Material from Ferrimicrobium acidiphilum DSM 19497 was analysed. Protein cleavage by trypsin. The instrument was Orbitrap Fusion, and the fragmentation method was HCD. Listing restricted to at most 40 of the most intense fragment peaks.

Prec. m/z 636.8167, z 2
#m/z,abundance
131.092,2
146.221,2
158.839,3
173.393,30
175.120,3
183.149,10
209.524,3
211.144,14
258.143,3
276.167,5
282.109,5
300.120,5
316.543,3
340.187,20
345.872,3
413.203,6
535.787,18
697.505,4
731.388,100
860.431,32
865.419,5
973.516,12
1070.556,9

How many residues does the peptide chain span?
The peptide has 11 residues.

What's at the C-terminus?
That is arginine (R).

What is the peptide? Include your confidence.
{"DSPLEPQMVTR": "99%"}

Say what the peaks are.
m/z 175.120: y1
m/z 183.149: internal PL-CO
m/z 211.144: internal PL
m/z 276.167: y2
m/z 282.109: b3-H2O
m/z 300.120: b3
m/z 340.187: internal PLE
m/z 413.203: b4
m/z 535.787: y9(2+)
m/z 731.388: y6
m/z 860.431: y7
m/z 973.516: y8
m/z 1070.556: y9

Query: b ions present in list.
b3 and b4.